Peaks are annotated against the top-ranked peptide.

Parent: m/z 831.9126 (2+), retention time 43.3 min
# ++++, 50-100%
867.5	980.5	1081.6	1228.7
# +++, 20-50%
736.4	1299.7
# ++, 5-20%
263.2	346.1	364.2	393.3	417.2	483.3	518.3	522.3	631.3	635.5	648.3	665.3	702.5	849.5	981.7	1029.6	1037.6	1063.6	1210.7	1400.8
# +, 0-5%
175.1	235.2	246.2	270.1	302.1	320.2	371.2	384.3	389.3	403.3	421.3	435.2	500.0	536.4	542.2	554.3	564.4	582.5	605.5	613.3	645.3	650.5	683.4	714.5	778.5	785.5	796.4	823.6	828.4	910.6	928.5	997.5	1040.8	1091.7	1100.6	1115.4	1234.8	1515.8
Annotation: 175.1 -> y1 +R; 246.2 -> y2 +A; 393.3 -> y3 +F; 522.3 -> y4 +E; 635.5 -> y5 +L; 736.4 -> y6 +T; 867.5 -> y7 +M; 980.5 -> y8 +L; 1081.6 -> y9 +T; 1228.7 -> y10 +F; 1299.7 -> y11 +A; 650.5 -> y11(2+); 1400.8 -> y12 +T; 1515.8 -> y13 +D; 263.2 -> b2 +FD; 364.2 -> b3 +T; 435.2 -> b4 +A; 683.4 -> b6 +FT; 796.4 -> b7 +L; 849.5 -> y7-H2O; 1063.6 -> y9-H2O; 1210.7 -> y10-H2O; 346.1 -> b3-H2O; 417.2 -> b4-H2O; 564.4 -> b5-H2O; 665.3 -> b6-H2O; 778.5 -> b7-H2O; 235.2 -> a2; 554.3 -> a5; 981.7 -> y8 M+1
Peptide call: FDTAFTLMTLEFAR - secure
Formula: C77H115N17O22S
Calculated mass: 1661.8123 Da
Share of listed intensity explained: 78%
Backbone bonds with an ion: 13 of 13
Observed mass: 1661.811 Da
Order not shown by the fragments: none

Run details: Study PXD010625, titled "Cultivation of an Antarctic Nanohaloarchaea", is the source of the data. Conditions of this sample: run type: fraction series; organism: Candidatus Nanohaloarchaeum antarcticus with Halorubrum lacusprofundi (enrichment co-culture); material: cells (whole cell protein extract); extract: SDS-PAGE gel slice, in-gel trypsin digest; fraction: gel slice below 52 kDa. Proteolytic enzyme: trypsin. Instrument = Orbitrap Fusion Lumos. Fragment masses are of low resolution, good to about 0.5 m/z.